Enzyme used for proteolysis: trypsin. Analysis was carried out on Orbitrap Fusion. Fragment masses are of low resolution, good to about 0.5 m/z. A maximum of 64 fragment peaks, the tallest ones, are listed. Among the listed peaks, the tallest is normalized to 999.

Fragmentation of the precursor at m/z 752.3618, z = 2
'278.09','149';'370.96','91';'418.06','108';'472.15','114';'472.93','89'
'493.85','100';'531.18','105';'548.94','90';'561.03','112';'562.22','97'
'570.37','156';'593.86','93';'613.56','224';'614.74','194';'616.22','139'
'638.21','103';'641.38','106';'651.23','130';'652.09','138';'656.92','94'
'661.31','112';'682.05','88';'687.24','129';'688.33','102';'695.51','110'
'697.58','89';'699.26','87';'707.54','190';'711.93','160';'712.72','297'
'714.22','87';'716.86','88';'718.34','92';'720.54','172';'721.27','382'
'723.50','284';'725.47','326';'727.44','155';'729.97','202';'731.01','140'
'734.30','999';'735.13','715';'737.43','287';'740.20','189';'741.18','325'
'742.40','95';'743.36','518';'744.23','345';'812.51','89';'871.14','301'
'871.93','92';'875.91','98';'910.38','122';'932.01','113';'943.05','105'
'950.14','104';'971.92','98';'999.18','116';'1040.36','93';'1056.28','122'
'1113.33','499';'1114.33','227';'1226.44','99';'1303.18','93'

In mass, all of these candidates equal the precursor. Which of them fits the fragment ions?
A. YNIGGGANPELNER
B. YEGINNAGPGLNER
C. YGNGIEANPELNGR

Best fit: A
Looking at matched b and y ions, we get 11 for A, 3 for B and 1 for C.

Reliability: 99%
Peak assignments:
418.06,y3
531.18,y4
871.14,y7
999.18,y9
1056.28,y10
1113.33,y11
1226.44,y12
278.09,b2
740.20,y6-NH3
743.36,parent-H2O++
1114.33,y11 isotope